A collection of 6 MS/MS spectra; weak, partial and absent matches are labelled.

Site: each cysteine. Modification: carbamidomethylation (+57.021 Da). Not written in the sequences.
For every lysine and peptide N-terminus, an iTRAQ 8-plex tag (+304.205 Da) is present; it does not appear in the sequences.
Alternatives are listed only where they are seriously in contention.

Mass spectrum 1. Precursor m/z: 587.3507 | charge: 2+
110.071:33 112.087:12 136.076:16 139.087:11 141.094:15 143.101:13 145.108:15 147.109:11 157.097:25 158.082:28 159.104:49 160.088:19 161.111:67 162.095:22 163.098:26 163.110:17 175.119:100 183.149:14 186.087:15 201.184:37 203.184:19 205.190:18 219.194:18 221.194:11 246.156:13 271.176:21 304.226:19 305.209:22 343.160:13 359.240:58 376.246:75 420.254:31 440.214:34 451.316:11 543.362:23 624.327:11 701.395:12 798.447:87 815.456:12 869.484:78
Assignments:
* 175.119 = y1
* 246.156 = y2
* 359.240 = y3
* 701.395 = y6
* 798.447 = y7
* 376.246 = b1
* 815.456 = b5
* 343.160 = int. IND
* 440.214 = int. PIND
* 112.087 = imm. R-NH3
ID: APINDIAR
Match probability: 0.75
Next best: none

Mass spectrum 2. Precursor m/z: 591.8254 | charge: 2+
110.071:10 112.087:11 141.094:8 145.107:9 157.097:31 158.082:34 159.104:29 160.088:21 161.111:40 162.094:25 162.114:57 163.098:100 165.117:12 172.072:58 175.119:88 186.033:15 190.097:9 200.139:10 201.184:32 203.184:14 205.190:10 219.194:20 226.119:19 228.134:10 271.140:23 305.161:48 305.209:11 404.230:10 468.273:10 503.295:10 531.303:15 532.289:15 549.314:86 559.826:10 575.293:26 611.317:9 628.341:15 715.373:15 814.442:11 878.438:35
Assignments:
* 175.119 = y1
* 628.341 = y6
* 715.373 = y7
* 468.273 = b1
* 611.317 = y6-NH3
* 112.087 = imm. R-NH3
ID: YSPGLGER
Match probability: 0.70
Next best: none

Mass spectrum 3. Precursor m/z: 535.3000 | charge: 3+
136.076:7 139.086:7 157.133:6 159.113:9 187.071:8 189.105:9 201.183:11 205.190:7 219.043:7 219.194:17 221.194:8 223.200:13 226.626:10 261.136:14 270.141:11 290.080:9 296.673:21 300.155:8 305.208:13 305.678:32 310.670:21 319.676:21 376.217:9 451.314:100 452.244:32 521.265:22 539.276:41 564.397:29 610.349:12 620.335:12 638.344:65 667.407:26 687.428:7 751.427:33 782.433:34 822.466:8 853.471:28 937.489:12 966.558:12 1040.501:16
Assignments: no ion series assigned
ID: unidentified

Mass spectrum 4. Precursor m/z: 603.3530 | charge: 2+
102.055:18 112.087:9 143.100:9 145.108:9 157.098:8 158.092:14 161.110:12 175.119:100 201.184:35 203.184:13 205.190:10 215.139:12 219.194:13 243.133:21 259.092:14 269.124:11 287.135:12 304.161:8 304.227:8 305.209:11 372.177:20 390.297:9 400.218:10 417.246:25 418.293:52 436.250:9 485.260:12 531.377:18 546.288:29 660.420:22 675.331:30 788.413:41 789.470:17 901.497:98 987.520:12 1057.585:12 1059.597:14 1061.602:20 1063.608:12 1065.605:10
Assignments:
* 175.119 = y1
* 304.161 = y2
* 417.246 = y3
* 546.288 = y4
* 675.331 = y5
* 788.413 = y6
* 418.293 = b1
* 531.377 = b2
* 660.420 = b3
* 789.470 = b4
* 158.092 = y1-NH3
* 287.135 = y2-NH3
* 400.218 = y3-NH3
* 390.297 = a1
* 215.139 = int. LE-CO
* 243.133 = int. LE
* 259.092 = int. EE
* 372.177 = int. LEE
* 485.260 = int. LEEL
* 102.055 = imm. E
* 112.087 = imm. R-NH3
ID: LLEELER
Match probability: 0.90
Next best: none
Precursor mass error: -4.6 ppm
Taxon: Phaeodactylum tricornutum

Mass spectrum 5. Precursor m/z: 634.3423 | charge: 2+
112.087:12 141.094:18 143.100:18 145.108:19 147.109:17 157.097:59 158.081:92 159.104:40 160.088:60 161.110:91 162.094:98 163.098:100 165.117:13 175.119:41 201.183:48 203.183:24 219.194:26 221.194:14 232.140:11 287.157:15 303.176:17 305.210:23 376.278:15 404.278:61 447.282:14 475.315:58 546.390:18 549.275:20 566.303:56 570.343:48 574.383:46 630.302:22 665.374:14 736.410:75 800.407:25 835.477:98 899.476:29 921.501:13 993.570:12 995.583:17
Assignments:
* 175.119 = y1
* 232.140 = y2
* 303.176 = y3
* 404.278 = b1
* 475.315 = b2
* 574.383 = b3
* 630.302 = y6-CH4SO
* 800.407 = y8-CH4SO
* 546.390 = a3
* 112.087 = imm. R-NH3
* 305.210 = tag ion
ID: VAVPM(ox)M(ox)AGR
Match probability: 0.85
Next best: none
Precursor mass error: -2.4 ppm
Taxon: Phaeodactylum tricornutum

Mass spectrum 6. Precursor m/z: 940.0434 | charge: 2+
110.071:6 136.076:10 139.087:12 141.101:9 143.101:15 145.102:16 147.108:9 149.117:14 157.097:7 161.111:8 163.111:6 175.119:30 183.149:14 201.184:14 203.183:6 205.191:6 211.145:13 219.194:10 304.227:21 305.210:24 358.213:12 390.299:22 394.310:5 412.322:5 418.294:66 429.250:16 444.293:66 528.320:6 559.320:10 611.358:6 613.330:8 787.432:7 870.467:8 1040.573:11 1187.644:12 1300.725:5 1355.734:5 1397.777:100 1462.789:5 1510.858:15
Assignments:
* 175.119 = y1
* 444.293 = y4
* 559.320 = y5
* 787.432 = y7
* 418.294 = b1
* 870.467 = y8-CH4SO
* 1040.573 = y10-CH4SO
* 1187.644 = y11-CH4SO
* 1300.725 = y12-CH4SO
* 1397.777 = y13-CH4SO
* 390.299 = a1
* 358.213 = int. PLF
* 429.250 = int. PLFA
* 528.320 = int. PLFAV
* 305.210 = tag ion
ID: IPLFAVM(ox)VEDLGVR
Match probability: 0.70
Next best: none

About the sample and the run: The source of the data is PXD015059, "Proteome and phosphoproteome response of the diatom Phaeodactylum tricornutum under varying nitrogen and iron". Sample from Phaeodactylum tricornutum. The peptides result from digestion with trypsin. Data acquired on LTQ Orbitrap Velos.